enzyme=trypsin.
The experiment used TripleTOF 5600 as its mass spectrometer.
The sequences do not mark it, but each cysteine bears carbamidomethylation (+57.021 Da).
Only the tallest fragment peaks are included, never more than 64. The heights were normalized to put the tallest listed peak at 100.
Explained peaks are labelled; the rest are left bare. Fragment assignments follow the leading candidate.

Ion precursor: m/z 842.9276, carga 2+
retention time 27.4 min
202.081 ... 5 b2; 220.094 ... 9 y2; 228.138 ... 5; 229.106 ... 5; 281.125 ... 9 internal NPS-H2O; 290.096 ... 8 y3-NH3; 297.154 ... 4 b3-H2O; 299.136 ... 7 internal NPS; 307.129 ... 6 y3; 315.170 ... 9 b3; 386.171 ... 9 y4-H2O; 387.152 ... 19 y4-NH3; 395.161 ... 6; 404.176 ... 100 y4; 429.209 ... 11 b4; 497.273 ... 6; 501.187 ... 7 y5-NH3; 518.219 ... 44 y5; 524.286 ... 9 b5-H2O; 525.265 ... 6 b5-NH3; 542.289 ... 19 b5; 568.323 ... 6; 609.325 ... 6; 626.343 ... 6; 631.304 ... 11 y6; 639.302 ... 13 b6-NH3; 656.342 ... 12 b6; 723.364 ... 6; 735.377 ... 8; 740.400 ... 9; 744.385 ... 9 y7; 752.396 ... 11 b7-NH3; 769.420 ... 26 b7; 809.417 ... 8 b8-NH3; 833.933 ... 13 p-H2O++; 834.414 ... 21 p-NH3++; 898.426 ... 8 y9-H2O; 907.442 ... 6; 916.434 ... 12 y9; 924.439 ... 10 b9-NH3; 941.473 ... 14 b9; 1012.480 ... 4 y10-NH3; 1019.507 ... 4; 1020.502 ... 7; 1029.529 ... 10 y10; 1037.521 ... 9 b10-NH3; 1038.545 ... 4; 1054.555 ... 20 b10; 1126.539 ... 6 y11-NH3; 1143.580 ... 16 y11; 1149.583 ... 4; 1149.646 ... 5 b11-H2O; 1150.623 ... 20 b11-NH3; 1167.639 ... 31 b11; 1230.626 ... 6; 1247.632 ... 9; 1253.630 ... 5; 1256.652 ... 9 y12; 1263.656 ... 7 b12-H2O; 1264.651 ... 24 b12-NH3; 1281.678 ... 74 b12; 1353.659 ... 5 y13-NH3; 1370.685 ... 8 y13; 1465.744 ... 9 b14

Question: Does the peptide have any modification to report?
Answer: None to report.

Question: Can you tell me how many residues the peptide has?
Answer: Peptide length = 16 residues.

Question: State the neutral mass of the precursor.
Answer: From (m/z − 1.00728) × 2 we get 1683.841 Da.

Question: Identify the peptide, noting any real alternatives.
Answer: NSLNLNLGDILNPSNS
Reliability: 0.99

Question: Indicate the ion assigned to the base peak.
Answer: m/z 404.176 corresponds to y4, i.e. the last 4 residues (PSNS), charge 1+.

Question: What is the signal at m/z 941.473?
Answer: Peak at m/z 941.473, assigned b9: the first 9 residues (NSLNLNLGD), charge 1+.

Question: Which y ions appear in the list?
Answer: y2, y3, y4, y5, y6, y7, y9, y10, y11, y12 and y13.

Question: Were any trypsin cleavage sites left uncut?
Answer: None present.